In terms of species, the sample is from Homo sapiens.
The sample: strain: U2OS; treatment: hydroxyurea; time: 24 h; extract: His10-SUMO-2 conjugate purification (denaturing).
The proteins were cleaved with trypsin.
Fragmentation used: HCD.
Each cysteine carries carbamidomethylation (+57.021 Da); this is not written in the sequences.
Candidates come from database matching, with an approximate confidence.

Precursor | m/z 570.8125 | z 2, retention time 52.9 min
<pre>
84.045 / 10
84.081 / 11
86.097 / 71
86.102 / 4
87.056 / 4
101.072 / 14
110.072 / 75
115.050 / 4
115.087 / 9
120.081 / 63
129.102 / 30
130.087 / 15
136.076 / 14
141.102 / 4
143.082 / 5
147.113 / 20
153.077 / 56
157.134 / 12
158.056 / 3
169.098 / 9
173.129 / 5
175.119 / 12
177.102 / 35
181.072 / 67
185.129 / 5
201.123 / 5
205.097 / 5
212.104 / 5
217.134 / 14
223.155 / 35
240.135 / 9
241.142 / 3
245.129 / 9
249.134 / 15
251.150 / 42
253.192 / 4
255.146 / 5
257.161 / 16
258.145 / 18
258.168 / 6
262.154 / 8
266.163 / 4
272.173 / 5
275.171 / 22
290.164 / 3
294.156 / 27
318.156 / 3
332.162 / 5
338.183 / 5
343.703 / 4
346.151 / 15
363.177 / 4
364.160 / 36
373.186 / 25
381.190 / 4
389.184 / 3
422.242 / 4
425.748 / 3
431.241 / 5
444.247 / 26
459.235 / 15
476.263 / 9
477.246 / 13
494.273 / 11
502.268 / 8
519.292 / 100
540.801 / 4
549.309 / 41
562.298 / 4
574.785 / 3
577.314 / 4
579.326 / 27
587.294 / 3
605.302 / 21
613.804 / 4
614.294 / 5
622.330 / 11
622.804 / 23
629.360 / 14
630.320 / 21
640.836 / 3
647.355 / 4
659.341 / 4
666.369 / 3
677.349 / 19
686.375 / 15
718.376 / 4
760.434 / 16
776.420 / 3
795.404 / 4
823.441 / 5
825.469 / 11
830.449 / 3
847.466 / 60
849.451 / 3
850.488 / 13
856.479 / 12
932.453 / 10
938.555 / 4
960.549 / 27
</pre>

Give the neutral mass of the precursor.
(m/z − 1.00728) × 2 = 1139.610 Da.

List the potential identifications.
[Carbamyl]-HLSLQPFQK
Chance of being right: 99%
Also possible: nothing close

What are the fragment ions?
519.292 y4
110.072 imm. H
86.097 imm. L/I
181.072 b1
120.081 imm. F
847.466 y7
153.077 a1
129.102 y1-H2O
294.156 b2
960.549 y8
373.186 QPF internal
275.171 y2
630.320 y5-NH3
605.302 b5-NH3
147.113 y1
258.145 y2-NH3
760.434 y6
257.161 y2-H2O
130.087 y1-NH3
101.072 imm. Q
217.134 PF-CO internal
494.273 b4
622.330 b5
84.081 imm. K-NH3
84.045 imm. Q-NH3
476.263 b4-H2O
245.129 PF internal
502.268 y4-NH3
173.129 LS-CO internal
201.123 LS internal
422.242 y3
381.190 b3
562.298 parent-NH3++
363.177 b3-H2O
266.163 a2
647.355 y5